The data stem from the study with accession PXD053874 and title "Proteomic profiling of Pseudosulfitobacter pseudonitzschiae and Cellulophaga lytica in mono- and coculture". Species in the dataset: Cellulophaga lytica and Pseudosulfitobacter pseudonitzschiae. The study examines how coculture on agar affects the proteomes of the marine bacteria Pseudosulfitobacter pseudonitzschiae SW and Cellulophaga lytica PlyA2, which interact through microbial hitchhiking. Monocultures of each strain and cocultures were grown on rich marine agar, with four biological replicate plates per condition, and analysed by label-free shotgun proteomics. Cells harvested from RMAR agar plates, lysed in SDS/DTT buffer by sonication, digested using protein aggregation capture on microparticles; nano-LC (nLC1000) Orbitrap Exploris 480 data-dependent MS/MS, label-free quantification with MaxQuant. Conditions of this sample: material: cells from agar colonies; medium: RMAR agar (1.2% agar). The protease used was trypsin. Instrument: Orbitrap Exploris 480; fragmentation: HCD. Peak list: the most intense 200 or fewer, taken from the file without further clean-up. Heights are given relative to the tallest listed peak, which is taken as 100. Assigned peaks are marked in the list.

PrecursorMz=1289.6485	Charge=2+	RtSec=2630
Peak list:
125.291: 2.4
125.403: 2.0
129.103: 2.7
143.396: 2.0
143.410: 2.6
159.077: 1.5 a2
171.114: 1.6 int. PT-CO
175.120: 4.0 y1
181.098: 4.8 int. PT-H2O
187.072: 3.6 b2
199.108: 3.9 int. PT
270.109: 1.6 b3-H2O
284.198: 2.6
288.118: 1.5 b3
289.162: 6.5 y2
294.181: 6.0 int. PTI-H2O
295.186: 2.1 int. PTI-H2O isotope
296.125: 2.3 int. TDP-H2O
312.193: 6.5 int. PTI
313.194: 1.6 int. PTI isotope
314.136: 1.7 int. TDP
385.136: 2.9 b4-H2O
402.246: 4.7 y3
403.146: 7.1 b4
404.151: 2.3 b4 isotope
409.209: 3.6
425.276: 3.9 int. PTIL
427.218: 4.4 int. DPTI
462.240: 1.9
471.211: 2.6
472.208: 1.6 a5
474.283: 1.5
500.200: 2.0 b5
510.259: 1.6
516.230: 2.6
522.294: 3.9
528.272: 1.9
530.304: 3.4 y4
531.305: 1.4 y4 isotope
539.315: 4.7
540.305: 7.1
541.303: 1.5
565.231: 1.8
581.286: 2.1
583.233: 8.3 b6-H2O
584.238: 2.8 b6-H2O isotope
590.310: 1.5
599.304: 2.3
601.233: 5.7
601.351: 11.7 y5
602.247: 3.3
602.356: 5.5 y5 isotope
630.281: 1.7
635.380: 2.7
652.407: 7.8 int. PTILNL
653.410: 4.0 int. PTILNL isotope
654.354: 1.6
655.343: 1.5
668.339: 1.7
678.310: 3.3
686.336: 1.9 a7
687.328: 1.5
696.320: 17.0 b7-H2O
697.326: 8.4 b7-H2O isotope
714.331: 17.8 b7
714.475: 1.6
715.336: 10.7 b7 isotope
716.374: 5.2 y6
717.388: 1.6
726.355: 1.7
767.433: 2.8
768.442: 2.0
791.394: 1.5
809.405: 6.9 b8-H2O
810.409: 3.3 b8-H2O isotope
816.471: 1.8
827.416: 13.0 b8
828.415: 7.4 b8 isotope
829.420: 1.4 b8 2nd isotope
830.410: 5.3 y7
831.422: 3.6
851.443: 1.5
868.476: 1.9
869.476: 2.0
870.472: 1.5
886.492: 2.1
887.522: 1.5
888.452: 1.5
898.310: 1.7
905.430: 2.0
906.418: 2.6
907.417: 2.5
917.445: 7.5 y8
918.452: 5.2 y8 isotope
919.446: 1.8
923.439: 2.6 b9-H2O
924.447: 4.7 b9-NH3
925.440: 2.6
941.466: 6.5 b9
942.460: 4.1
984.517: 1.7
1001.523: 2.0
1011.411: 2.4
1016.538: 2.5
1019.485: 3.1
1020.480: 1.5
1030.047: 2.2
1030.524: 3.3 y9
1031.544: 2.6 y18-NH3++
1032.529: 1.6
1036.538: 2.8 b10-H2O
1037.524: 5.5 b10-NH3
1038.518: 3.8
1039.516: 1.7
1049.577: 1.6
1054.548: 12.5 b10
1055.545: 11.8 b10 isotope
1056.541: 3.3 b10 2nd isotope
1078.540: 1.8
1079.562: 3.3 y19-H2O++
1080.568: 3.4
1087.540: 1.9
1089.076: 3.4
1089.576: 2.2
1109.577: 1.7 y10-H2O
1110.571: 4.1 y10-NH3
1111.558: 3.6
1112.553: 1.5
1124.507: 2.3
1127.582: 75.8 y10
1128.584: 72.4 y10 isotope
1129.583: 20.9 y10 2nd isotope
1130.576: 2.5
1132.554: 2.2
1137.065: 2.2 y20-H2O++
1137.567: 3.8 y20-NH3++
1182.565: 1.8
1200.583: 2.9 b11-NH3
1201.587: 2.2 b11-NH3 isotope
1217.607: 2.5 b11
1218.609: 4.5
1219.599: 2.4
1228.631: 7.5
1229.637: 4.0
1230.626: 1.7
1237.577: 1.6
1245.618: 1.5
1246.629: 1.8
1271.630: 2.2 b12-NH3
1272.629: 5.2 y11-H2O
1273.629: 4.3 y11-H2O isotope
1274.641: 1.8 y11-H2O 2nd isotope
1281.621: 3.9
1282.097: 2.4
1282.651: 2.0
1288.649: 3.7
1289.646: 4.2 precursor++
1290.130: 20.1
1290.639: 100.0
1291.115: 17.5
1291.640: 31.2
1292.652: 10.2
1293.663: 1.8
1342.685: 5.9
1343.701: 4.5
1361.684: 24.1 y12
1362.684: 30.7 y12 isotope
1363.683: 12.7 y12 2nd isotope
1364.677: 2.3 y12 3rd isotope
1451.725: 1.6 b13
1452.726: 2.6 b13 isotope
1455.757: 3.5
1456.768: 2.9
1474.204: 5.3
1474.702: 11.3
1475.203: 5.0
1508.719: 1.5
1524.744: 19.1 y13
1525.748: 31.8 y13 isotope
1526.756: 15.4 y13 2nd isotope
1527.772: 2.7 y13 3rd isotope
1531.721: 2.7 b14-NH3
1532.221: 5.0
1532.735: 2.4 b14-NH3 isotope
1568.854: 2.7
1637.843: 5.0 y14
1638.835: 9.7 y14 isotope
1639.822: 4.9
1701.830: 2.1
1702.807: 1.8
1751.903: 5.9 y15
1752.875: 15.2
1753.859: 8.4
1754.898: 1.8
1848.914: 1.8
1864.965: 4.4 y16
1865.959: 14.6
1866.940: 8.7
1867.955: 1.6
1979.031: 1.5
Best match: DATDPTILNLYAYPLSNDAQINR
Certainty: 99%
Modified residues: none
Molecular formula: C113H176N30O39
Calculated monoisotopic mass: 2577.2711 Da
Error: +4.4 ppm
Source protein: Peptidase M23 (Celly_0022, F0RFB5)
Protein positions: 180-202
Observed mass: 2577.282 Da
Stretches of unproven order: D1-A2, T6-I7, A12-Y13